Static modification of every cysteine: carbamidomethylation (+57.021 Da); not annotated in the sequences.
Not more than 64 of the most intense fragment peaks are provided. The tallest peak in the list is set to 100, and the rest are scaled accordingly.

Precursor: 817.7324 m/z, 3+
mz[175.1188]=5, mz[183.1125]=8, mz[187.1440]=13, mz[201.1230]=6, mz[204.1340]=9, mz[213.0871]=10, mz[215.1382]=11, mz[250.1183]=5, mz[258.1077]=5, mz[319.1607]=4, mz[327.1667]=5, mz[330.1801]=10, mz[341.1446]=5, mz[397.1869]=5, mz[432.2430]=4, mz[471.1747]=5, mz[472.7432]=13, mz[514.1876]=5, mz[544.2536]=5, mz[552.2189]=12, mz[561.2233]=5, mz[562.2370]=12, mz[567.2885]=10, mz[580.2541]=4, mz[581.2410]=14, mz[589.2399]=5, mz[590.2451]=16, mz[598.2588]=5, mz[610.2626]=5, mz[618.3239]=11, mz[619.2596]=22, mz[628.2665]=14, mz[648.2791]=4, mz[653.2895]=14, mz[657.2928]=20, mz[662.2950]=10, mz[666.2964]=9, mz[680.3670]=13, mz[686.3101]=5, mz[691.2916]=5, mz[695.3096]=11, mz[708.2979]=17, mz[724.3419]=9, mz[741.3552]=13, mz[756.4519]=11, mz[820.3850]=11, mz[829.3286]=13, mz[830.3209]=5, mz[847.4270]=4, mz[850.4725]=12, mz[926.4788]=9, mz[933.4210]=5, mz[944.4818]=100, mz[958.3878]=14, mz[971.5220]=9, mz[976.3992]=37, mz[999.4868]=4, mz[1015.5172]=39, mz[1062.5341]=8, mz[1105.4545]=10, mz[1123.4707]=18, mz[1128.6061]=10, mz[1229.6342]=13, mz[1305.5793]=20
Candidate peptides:
1) AGPDTN[Deamidated]GSQFFVTLAPTQWLDGK - high
2) AGPDTNGSQ[Deamidated]FFVTLAPTQWLDGK - very low
Positional isomers that this scan does not fully resolve.
Mods: deamidation on N6
Formula: C111H163N27O36
Precursor mass error: -0.0 ppm
Intensity explained: 52%
Cleavages seen: 12 of 22
Protein: Peptidyl-prolyl cis-trans isomerase-like 1 (PPIL1, Q9Y3C6)
Position in protein: 103-125
Taxon: Homo sapiens
Neutral mass: 2450.175 Da
Peaks accounted for, taking the likeliest candidate: {"y(2)": 204.1340, "y(3)": 319.1607, "y(4)": 432.2430, "y(5)": 618.3239, "y(7)": 847.4270, "y(8)": 944.4818, "y(8)++": 472.7432, "y(9)": 1015.5172, "y(10)": 1128.6061, "b(4)": 341.1446, "b(9)": 829.3286, "b(10)": 976.3992, "b(11)": 1123.4707, "y(8)-H2O": 926.4788, "b(10)-H2O": 958.3878, "b(11)-H2O": 1105.4545, "b(13)-H2O": 1305.5793, "int VT-H2O": 183.1125, "int TL-CO": 187.1440, "int VT": 201.1230, "int PD": 213.0871, "int TL": 215.1382, "int PTQ": 327.1667, "int PTQWLD": 741.3552}

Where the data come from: Species: Homo sapiens. The sample: material: cultured cells; medium: RPMI 1640 with 10% fetal calf serum. Fragmentation type: HCD.